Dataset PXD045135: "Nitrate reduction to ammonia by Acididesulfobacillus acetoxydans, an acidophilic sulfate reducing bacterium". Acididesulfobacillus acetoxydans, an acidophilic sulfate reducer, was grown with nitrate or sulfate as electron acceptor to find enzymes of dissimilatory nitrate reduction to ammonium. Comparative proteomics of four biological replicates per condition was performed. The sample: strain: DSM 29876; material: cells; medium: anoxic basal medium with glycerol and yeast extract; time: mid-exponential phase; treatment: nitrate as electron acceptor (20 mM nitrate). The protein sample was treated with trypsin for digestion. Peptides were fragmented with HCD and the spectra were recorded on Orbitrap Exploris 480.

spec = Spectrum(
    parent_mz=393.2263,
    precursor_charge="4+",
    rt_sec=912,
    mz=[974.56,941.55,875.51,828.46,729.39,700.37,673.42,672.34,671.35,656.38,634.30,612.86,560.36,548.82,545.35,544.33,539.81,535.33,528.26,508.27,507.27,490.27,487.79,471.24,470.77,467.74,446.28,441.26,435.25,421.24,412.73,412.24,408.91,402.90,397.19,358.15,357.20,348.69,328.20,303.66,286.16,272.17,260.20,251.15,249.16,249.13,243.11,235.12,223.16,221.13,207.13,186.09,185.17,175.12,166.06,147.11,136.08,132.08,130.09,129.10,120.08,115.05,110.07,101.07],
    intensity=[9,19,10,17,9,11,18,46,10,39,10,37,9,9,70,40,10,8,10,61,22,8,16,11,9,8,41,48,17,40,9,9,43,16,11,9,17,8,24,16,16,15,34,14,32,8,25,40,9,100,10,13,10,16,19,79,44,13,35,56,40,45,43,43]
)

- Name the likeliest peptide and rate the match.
  TFPHLVTDRDLKK - 99%

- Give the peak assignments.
  221.13: a2, 147.11: y1, 129.10: y1-H2O, 441.26: y11+++, 110.07: Imm-H, 408.91: y10+++, 544.33: y9++, 120.08: Imm-F, 612.86: y10++, 130.09: y1-NH3, 487.79: y8++, 875.51: y7, 974.56: y8, 535.33: y9-H2O++

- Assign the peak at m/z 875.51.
  Assignment for m/z 875.51: y7, i.e. the last 7 residues (TDRDLKK), charge 1+.